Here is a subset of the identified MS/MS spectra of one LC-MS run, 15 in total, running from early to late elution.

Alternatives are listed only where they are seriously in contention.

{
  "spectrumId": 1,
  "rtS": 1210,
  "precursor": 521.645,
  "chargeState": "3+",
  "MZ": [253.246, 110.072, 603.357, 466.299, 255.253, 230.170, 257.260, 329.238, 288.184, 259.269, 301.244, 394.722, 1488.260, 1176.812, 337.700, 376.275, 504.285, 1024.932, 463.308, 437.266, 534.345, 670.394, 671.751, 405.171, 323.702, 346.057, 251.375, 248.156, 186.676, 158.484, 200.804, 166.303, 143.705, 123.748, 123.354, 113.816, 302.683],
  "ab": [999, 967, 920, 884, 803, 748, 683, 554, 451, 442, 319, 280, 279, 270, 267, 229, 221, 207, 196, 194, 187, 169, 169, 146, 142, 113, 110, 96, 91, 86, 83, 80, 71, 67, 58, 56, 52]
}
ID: [TMT6plex]-VHHANIQASK[TMT6plex]
Confidence: 0.99
Explained intensity: 47%; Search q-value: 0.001; Taxon: Pisum sativum; Measured neutral mass: 1561.913 Da
Peak labels:
110.072  imm H
603.357  b3
466.299  b2
230.170  cleaved tag
329.238  b1
301.244  a1
394.722  b5 2+
337.700  b4 2+
376.275  y1
463.308  y2
534.345  y3

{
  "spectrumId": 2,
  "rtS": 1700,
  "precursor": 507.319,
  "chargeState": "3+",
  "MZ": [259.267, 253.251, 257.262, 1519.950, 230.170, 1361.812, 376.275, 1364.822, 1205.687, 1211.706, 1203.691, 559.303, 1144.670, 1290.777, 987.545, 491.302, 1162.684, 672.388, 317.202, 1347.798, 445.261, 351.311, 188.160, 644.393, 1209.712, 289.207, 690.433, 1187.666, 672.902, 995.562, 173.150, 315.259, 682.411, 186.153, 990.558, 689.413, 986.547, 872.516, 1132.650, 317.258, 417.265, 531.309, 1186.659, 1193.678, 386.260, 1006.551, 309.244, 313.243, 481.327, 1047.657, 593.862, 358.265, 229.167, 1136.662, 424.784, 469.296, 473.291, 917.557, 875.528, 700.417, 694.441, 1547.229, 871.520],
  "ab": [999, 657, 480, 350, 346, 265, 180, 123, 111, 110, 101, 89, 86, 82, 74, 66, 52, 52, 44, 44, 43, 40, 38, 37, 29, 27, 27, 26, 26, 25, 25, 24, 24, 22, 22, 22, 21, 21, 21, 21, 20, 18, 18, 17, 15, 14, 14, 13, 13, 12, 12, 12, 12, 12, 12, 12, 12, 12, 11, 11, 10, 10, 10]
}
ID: [TMT6plex]-SQNLK[TMT6plex]DK[TMT6plex]
Confidence: 0.90
Explained intensity: 28%; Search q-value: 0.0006; Taxon: Pisum sativum; Measured neutral mass: 1518.935 Da
Peak labels:
1519.950  precursor
230.170  cleaved tag
376.275  y1
559.303  b3
1144.670  b6
491.302  y2
672.388  b4
317.202  b1
445.261  b2
644.393  a4
289.207  a1
417.265  a2
531.309  a3
481.327  y4 2+
593.862  y6-NH3 2+
358.265  y1-H2O
424.784  y3 2+
473.291  y2-H2O

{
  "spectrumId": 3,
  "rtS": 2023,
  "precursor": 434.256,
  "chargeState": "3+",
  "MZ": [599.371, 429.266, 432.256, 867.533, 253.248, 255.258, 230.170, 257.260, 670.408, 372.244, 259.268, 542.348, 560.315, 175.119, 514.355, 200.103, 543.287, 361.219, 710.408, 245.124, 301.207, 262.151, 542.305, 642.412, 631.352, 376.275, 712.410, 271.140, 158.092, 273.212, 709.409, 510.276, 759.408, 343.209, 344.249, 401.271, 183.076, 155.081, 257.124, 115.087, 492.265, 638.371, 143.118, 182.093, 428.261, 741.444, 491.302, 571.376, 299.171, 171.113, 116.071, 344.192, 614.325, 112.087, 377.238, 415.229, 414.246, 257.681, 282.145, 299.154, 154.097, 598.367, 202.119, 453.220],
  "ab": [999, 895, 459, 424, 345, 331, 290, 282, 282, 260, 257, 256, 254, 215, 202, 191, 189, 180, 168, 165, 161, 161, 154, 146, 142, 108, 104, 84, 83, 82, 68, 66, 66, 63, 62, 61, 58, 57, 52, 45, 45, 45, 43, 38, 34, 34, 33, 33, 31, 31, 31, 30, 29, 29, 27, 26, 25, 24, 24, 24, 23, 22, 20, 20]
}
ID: [TMT6plex]-AAGIGAAQAVSR
Confidence: 0.99
Explained intensity: 70%; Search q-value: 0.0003; Measured neutral mass: 1299.746 Da
Peak labels:
599.371  b5
429.266  b3
432.256  y4
230.170  cleaved tag
670.408  b6
372.244  b2
542.348  b4
560.315  y5
175.119  y1
514.355  a4
200.103  internal-AQ
543.287  y5-NH3
361.219  y3
245.124  y2-NH3
301.207  b1
262.151  y2
542.305  y5-H2O
642.412  a6
631.352  y6
271.140  internal-AAQ
158.092  y1-NH3
273.212  a1
759.408  y8
343.209  y3-H2O
344.249  a2
401.271  a3
492.265  y11-NH3 2+
143.118  internal-GI-CO
741.444  b7
571.376  a5
299.171  internal-QAV
171.113  internal-GI
344.192  y3-NH3
614.325  y6-NH3
112.087  imm R-NH3
415.229  y4-NH3
414.246  y4-H2O

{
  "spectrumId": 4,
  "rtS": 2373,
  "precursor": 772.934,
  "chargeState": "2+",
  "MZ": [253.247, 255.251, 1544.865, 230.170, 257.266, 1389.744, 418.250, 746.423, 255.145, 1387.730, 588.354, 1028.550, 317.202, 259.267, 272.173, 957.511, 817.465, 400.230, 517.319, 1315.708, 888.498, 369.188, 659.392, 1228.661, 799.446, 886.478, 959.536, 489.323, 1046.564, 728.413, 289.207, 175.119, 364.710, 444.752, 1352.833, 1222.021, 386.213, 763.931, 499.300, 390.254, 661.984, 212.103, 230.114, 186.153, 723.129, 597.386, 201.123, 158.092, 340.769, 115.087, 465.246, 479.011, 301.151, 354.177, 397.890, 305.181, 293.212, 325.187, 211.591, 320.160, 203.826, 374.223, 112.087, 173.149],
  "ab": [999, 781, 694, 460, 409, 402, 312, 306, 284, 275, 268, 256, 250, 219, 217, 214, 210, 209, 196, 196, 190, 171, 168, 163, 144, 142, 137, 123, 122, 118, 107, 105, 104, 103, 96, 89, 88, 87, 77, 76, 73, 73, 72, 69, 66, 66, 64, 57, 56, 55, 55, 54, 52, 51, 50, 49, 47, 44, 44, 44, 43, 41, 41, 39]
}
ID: [TMT6plex]-STVAASAAASINPR
Confidence: 0.99
Explained intensity: 59%; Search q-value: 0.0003; Taxon: Pisum sativum; Measured neutral mass: 1543.853 Da
Peak labels:
1544.865  precursor
230.170  cleaved tag
418.250  b2
746.423  b6
255.145  y2-NH3
588.354  b4
1028.550  y11
317.202  b1
272.173  y2
957.511  y10
817.465  b7
400.230  y8 2+
517.319  b3
888.498  b8
369.188  y3-NH3
659.392  b5
1228.661  y13
799.446  y8
886.478  y9
959.536  b9
489.323  a3
1046.564  b10
728.413  y7
289.207  a1
175.119  y1
364.710  y7 2+
386.213  y3
763.931  precursor-H2O 2+
499.300  y4
390.254  a2
212.103  internal-NP
230.114  internal-AAS
201.123  internal-TV
158.092  y1-NH3
301.151  internal-AASA
325.187  internal-INP
112.087  imm R-NH3

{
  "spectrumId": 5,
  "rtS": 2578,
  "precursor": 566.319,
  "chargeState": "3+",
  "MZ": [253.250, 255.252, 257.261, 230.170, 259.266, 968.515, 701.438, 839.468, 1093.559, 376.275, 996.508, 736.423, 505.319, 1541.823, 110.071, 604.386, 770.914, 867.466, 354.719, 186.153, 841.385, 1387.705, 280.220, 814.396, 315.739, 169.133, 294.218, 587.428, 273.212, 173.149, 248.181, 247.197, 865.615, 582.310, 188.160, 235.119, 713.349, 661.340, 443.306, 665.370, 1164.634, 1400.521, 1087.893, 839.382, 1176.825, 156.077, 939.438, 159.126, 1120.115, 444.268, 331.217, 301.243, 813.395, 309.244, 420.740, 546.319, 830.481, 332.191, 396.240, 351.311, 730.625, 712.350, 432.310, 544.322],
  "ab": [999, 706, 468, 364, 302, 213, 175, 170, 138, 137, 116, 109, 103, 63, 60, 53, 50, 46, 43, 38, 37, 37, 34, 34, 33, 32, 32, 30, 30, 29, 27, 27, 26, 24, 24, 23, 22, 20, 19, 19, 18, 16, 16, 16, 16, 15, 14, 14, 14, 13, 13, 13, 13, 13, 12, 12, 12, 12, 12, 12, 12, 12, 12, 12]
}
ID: [+229.1629]-K[+229.1629]C[+45.9877]MEPVEK[+229.1629]
Confidence: 0.90
Measured neutral mass: 1695.935 Da
Peak labels:
230.170  cleaved tag
968.515  a4
701.438  y4
839.468  a3
1093.559  b5
376.275  y1
996.508  b4
736.423  b2
505.319  y2
604.386  y3
867.466  b3
294.218  b1 2+
587.428  b1
661.340  b7 2+
830.481  y5

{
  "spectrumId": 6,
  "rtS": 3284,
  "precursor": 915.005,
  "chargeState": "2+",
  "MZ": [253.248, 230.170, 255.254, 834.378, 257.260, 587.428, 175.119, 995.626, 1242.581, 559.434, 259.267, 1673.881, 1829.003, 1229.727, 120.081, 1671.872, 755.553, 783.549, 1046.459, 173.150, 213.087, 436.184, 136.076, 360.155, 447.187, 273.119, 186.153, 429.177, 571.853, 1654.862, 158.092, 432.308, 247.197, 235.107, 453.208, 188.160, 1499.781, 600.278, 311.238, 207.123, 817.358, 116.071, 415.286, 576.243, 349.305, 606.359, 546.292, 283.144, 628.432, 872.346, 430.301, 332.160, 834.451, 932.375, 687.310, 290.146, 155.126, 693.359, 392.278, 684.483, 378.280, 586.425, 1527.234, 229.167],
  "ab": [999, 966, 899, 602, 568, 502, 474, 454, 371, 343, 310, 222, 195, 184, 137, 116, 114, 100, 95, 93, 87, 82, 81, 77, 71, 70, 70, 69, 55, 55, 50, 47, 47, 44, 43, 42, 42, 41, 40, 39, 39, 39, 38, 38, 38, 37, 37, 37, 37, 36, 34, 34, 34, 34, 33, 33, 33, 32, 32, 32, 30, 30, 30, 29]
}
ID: [TMT6plex]-K[TMT6plex]PVPDFSFYDR
Confidence: 0.99
Explained intensity: 56%; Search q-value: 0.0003; Measured neutral mass: 1827.995 Da
Peak labels:
230.170  cleaved tag
834.378  y6
587.428  b1
175.119  y1
995.626  b5
1242.581  y10
559.434  a1
1829.003  precursor
1229.727  b7
120.081  imm F
755.553  a3
783.549  b3
1046.459  y8
213.087  internal-PD
436.184  y3-NH3
136.076  imm Y
360.155  internal-PDF
447.187  internal-PDFS
273.119  y2-NH3
571.853  b6 2+
158.092  y1-NH3
235.107  internal-FS
453.208  y3
600.278  y4
817.358  y6-NH3
606.359  b7-H2O 2+
932.375  y7-NH3
687.310  y5
290.146  y2
684.483  b2

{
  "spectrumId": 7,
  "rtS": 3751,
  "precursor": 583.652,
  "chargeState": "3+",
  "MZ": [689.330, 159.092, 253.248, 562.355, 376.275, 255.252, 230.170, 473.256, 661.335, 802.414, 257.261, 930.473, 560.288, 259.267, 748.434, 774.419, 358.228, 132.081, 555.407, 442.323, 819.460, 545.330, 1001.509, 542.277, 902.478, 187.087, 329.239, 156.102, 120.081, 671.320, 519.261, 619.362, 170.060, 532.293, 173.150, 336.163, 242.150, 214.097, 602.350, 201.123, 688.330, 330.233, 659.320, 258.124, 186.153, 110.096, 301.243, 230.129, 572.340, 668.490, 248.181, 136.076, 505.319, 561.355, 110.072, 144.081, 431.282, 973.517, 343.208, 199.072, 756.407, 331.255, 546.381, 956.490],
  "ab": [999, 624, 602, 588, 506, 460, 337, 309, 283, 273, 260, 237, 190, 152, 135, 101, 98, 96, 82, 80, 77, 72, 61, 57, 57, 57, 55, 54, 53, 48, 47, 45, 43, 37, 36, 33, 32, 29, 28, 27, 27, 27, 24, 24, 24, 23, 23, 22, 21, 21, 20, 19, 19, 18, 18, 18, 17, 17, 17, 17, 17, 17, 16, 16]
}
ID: [TMT6plex]-QDSELQAWWK[TMT6plex]
Confidence: 0.99
Explained intensity: 65%; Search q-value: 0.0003; Measured neutral mass: 1747.934 Da
Peak labels:
689.330  b4
159.092  imm W
562.355  y2
376.275  y1
230.170  cleaved tag
473.256  b2
661.335  a4
802.414  b5
930.473  b6
560.288  b3
748.434  y3
774.419  a5
358.228  b1
545.330  y2-NH3
1001.509  b7
542.277  b3-H2O
902.478  a6
671.320  b4-H2O
532.293  a3
242.150  internal-LQ
330.233  a1
258.124  internal-AW
230.129  internal-AW-CO
973.517  a7

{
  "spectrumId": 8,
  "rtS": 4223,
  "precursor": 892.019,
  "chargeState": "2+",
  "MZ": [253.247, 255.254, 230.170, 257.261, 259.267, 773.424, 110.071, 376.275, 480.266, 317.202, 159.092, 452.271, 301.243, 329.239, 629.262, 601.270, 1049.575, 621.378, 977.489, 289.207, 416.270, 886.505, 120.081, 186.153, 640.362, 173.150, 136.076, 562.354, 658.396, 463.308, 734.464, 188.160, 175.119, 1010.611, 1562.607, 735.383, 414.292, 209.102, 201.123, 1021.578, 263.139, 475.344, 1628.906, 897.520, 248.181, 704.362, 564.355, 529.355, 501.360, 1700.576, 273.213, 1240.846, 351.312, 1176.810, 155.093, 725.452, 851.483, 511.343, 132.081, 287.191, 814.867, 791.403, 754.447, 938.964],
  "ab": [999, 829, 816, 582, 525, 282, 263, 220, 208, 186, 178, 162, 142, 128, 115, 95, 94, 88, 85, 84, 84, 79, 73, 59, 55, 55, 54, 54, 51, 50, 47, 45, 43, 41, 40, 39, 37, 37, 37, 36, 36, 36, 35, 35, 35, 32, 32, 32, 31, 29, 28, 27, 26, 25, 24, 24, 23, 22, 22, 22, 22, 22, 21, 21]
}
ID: [TMT6plex]-VSLEDLYLGTSK[TMT6plex]
Confidence: 0.99
Explained intensity: 30%; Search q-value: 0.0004; Measured neutral mass: 1782.023 Da
Peak labels:
230.170  cleaved tag
773.424  b5
376.275  y1
301.243  a1
329.239  b1
1049.575  b7
621.378  y4
416.270  b2
886.505  b6
136.076  imm Y
658.396  b4
463.308  y2
734.464  y5
1010.611  y7
1021.578  a7
897.520  y6
564.355  y3
529.355  b3
501.360  a3
511.343  b3-H2O

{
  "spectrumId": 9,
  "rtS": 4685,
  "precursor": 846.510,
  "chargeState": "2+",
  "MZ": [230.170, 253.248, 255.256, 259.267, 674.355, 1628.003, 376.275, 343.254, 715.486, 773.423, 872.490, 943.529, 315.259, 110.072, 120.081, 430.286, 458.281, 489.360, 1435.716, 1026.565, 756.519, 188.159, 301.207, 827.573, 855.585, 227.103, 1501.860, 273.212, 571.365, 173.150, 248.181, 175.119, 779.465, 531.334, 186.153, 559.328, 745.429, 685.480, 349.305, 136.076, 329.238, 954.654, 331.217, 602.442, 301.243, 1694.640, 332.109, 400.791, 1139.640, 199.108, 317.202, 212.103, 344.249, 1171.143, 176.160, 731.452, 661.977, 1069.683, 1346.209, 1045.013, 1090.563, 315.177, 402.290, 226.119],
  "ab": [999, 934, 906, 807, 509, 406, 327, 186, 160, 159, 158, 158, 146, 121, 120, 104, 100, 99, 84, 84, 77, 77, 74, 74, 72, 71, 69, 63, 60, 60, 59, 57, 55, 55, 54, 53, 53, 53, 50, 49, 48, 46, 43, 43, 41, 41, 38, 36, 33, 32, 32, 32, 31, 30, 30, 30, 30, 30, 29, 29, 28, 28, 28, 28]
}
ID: [TMT6plex]-ISEDVVAM[Oxidation]LLK[TMT6plex]
Confidence: 0.99
Explained intensity: 41%; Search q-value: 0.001; Taxon: Pisum sativum; Measured neutral mass: 1691.005 Da
Peak labels:
230.170  cleaved tag
674.355  b4
376.275  y1
343.254  b1
773.423  b5
872.490  b6
943.529  b7
315.259  a1
430.286  b2
489.360  y2
1026.565  b8-CH4SO
756.519  y5-CH4SO
855.585  y6-CH4SO
531.334  a3
559.328  b3
745.429  a5
685.480  y4-CH4SO
954.654  y7-CH4SO
602.442  y3
332.109  internal-SED
1069.683  y8-CH4SO
1090.563  b8
402.290  a2

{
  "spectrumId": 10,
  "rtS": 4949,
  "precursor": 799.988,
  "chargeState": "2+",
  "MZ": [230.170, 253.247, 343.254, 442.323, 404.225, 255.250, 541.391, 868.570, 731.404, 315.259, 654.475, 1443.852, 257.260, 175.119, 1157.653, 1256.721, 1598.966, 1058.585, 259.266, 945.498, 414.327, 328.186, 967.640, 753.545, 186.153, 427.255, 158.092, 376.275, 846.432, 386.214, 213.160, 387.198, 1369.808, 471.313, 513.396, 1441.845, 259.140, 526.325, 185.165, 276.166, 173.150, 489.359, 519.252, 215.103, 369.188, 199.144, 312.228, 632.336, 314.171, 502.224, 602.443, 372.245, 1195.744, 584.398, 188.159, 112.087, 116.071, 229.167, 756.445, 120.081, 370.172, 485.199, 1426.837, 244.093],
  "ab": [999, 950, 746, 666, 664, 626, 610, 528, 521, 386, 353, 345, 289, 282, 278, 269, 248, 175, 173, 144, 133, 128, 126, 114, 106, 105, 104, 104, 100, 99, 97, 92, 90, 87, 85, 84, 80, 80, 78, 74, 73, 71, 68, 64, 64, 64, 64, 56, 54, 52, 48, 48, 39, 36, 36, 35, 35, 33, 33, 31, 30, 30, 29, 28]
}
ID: [TMT6plex]-LVVIVDVIDQTR
Confidence: 0.99
Explained intensity: 71%; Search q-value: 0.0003; Measured neutral mass: 1597.961 Da
Peak labels:
230.170  cleaved tag
343.254  b1
442.323  b2
404.225  y3
541.391  b3
868.570  b6
731.404  y6
315.259  a1
654.475  b4
175.119  y1
1157.653  y10
1256.721  y11
1598.966  precursor
1058.585  y9
945.498  y8
414.327  a2
328.186  internal-IVD
967.640  b7
753.545  b5
427.255  internal-VIVD
158.092  y1-NH3
846.432  y7
386.214  y3-H2O
213.160  internal-VI
387.198  y3-NH3
513.396  a3
259.140  y2-NH3
185.165  internal-VI-CO
276.166  y2
519.252  y4
215.103  internal-VD
199.144  internal-VV
312.228  internal-VVI
632.336  y5
314.171  internal-VDV
502.224  y4-NH3
1195.744  b9
112.087  imm R-NH3
244.093  internal-DQ

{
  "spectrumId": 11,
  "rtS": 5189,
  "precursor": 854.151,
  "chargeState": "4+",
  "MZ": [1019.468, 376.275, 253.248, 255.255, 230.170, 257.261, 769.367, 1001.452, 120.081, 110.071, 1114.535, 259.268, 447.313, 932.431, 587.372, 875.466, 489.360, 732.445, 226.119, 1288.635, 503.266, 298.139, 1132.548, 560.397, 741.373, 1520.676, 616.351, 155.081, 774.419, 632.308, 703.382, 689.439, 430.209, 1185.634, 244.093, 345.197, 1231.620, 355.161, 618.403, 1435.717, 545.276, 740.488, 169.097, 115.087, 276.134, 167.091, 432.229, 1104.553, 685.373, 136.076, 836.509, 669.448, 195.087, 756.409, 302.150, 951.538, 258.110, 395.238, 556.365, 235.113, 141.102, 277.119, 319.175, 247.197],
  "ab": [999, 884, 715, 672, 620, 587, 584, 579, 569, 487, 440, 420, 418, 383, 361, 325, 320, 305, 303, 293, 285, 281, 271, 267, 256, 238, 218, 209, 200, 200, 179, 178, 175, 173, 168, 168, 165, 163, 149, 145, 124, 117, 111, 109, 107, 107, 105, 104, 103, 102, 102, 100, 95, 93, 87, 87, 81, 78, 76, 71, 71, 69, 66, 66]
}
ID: [+229.1629]-DAESHYSLVGC[+45.9877]TC[+45.9877]APGFQFQDFELAK[+229.1629]
Confidence: 0.90
Taxon: Pisum sativum; Measured neutral mass: 3412.575 Da
Peak labels:
1019.468  b7
376.275  y1
230.170  cleaved tag
769.367  b5
1001.452  b7-H2O
120.081  imm F
110.071  imm H
1114.535  b8-H2O
447.313  y2
932.431  b6
226.119  internal-APG
1288.635  b10
1132.548  b8
560.397  y3
741.373  a5
1520.676  b12-H2O
155.081  internal-PG
632.308  b4
689.439  y4
430.209  internal-PGFQ
244.093  internal-QD
345.197  b1
1231.620  b9
545.276  b3
169.097  internal-AP
276.134  internal-FQ
1104.553  a8
136.076  imm Y
836.509  y5
302.150  internal-PGF
951.538  y6
141.102  internal-AP-CO
277.119  internal-FE

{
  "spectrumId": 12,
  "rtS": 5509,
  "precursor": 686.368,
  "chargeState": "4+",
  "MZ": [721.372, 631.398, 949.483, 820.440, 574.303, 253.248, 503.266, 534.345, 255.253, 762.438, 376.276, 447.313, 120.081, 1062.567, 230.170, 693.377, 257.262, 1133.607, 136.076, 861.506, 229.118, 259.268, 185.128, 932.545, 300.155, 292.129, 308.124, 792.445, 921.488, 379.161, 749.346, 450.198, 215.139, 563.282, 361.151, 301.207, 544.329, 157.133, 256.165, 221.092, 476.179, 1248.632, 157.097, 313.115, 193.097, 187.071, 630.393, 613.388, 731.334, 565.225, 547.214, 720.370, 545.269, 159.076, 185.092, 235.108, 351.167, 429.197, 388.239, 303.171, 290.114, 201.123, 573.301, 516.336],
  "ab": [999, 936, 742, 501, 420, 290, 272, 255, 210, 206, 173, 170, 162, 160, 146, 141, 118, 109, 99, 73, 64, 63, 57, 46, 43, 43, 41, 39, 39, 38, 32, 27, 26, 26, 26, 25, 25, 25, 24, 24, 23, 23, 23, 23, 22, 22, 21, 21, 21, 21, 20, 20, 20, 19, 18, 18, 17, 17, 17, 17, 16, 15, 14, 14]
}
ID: [TMT6plex]-ASDAFVELADASGYALAVMPSAK[TMT6plex]
Confidence: 0.99
Explained intensity: 86%; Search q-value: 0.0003; Measured neutral mass: 2741.443 Da
Peak labels:
721.372  b5
631.398  y4
949.483  b7
820.440  b6
574.303  b4
503.266  b3
534.345  y3
762.438  y5
376.276  y1
447.313  y2
120.081  imm F
1062.567  b8
230.170  cleaved tag
693.377  a5
1133.607  b9
136.076  imm Y
861.506  y6
229.118  internal-VE
185.128  internal-LA
932.545  y7
300.155  internal-LAD
292.129  internal-GYA
308.124  internal-SGY
792.445  a6
921.488  a7
379.161  internal-ASGY
301.207  b1
157.133  internal-LA-CO
256.165  internal-ALA
221.092  internal-GY
1248.632  b10
157.097  internal-PS-CO
193.097  internal-GY-CO
187.071  internal-DA
613.388  y4-H2O
159.076  internal-AS
185.092  internal-PS
235.108  internal-YA
429.197  internal-ELAD
388.239  b2
290.114  internal-SGY-H2O
201.123  internal-VE-CO
516.336  y3-H2O

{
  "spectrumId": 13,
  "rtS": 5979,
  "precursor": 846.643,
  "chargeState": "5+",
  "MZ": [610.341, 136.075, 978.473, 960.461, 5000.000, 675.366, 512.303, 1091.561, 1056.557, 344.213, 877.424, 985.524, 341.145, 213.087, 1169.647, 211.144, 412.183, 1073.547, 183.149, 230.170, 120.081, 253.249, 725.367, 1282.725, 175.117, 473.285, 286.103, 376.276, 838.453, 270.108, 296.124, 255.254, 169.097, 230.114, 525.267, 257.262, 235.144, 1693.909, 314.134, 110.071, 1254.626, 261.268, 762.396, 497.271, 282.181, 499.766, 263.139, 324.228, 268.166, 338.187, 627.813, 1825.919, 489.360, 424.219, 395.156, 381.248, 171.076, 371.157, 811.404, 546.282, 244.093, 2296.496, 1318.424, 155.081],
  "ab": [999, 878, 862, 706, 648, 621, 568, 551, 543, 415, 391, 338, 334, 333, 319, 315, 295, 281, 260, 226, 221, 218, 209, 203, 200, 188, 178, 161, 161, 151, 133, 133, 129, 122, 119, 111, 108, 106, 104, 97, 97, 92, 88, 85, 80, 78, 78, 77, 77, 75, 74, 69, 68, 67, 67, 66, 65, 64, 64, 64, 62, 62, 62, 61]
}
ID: [TMT6plex]-NPAYSDTLYVAPLIGPDTVSTMPDQALLAFIDHGAVAR
Confidence: 0.90
Explained intensity: 83%; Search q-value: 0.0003; Taxon: Pisum sativum; Measured neutral mass: 4228.179 Da
Peak labels:
610.341  y6
136.075  imm Y
978.473  b7
960.461  b7-H2O
675.366  b4
512.303  b3
1091.561  b8
1056.557  y10
344.213  b1
877.424  b6
985.524  y9
341.145  internal-PDQ
213.087  internal-PD
1169.647  y11
211.144  internal-PL
412.183  internal-PDQA
1073.547  b8-H2O
183.149  internal-PL-CO
230.170  cleaved tag
120.081  imm F
725.367  y7
1282.725  y12
175.117  y1
473.285  y5
838.453  y8
270.108  internal-GPD
296.124  internal-PDT-H2O
169.097  internal-PA
525.267  internal-PDQAL
235.144  internal-YV-CO
1693.909  y16
314.134  internal-PDT
110.071  imm H
1254.626  b9
762.396  b5
282.181  internal-APL
263.139  internal-YV
324.228  internal-PLI
268.166  internal-VAP
381.248  internal-VAPL
371.157  internal-GPDT
244.093  internal-DQ
155.081  internal-GP

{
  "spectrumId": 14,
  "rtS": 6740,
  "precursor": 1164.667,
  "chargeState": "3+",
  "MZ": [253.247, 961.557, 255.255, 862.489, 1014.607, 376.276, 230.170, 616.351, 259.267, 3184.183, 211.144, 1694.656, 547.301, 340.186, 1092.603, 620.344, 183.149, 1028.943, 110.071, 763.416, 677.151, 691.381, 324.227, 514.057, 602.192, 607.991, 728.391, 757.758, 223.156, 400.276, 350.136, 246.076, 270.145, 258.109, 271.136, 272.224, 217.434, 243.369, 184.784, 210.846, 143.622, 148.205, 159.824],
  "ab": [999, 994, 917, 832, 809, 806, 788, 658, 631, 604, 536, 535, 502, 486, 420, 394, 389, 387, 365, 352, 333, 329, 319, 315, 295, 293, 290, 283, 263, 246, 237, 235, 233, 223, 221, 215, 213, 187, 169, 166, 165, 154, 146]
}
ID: [TMT6plex]-GISEFVVMAADAEPLEILLHLPLLAEDK[TMT6plex]
Confidence: 0.90
Explained intensity: 45%; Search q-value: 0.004; Measured neutral mass: 3490.979 Da
Peak labels:
961.557  b7
862.489  b6
1014.607  y7
376.276  y1
230.170  cleaved tag
616.351  b4
340.186  internal-EPL
1092.603  b8
620.344  y3
110.071  imm H
763.416  b5
691.381  y4
324.227  internal-LPL
400.276  b2
258.109  internal-AAD

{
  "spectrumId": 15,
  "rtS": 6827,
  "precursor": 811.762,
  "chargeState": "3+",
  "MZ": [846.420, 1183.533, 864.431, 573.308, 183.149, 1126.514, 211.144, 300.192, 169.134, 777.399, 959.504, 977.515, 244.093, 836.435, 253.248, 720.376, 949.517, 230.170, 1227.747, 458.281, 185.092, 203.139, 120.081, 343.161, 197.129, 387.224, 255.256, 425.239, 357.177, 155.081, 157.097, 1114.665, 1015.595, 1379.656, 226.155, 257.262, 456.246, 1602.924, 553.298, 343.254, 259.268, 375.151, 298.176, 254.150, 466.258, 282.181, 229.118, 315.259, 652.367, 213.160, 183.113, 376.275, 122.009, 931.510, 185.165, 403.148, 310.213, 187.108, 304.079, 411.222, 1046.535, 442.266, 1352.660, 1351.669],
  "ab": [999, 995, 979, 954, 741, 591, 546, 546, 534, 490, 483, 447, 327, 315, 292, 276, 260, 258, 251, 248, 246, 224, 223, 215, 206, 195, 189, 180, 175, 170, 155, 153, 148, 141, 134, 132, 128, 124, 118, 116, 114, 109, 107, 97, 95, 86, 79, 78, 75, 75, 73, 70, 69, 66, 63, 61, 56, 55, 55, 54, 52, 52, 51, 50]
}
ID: [+229.1629]-IDDFGSLC[+45.9877]GPVLDQVIVSPLA
Confidence: 0.90
Taxon: Pisum sativum; Measured neutral mass: 2432.264 Da
Peak labels:
846.420  b6-H2O
1183.533  b9
864.431  b6
573.308  b3
183.149  internal-PL-CO
1126.514  b8
211.144  internal-PL
300.192  y3
169.134  internal-PV-CO
777.399  b5
959.504  b7-H2O
977.515  b7
244.093  internal-DQ
836.435  a6
720.376  b4
949.517  a7
230.170  cleaved tag
458.281  b2
185.092  internal-SP
203.139  y2
120.081  imm F
343.161  internal-DQV
197.129  internal-PV
387.224  y4
425.239  internal-PVLD
357.177  internal-LDQ
155.081  internal-GP
157.097  internal-SP-CO
1379.656  b11
456.246  internal-VLDQ
553.298  internal-PVLDQ
343.254  b1
298.176  internal-SPL
254.150  internal-GPV
282.181  y3-H2O
229.118  internal-LD
315.259  a1
652.367  internal-PVLDQV
213.160  internal-VL
185.165  internal-VL-CO
403.148  internal-C[+45.9877]GPV
310.213  internal-PVL
187.108  internal-VS
304.079  internal-C[+45.9877]GP

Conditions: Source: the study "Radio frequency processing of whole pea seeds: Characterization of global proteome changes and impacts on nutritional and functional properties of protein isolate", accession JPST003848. Source organism: Lathyrus oleraceus subsp. oleraceus. Sample details: material: seed protein isolate. Digestion: trypsin. Instrument = Q Exactive.